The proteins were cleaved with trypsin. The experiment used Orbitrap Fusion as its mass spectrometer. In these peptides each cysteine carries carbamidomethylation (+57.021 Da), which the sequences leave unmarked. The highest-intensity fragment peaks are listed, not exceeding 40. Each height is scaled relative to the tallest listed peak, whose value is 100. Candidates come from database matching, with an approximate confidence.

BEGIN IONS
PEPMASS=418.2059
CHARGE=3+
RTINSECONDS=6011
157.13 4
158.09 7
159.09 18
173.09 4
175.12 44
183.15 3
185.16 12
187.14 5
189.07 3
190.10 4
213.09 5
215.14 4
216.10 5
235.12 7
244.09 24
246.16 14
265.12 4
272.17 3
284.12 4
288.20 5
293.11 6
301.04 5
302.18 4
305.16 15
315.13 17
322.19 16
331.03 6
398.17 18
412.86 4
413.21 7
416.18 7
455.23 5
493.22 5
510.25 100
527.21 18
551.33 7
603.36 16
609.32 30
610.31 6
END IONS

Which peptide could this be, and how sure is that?
- NEATEVVGMFR, almost certain

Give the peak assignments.
158.09 [y1-NH3] | 173.09 [int. AT] | 175.12 [y1] | 189.07 [int. GM] | 216.10 [a2] | 244.09 [b2] | 305.16 [y5++] | 315.13 [b3] | 322.19 [y2] | 398.17 [b4-H2O] | 416.18 [b4] | 493.22 [y4-NH3] | 510.25 [y4] | 527.21 [b5-H2O] | 609.32 [y5]

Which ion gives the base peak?
The identity of the m/z 510.25 peak is y4: the last 4 residues (GMFR), charge 1+.

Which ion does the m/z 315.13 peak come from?
What appears at m/z 315.13 is b3, namely the first 3 residues (NEA), charge 1+.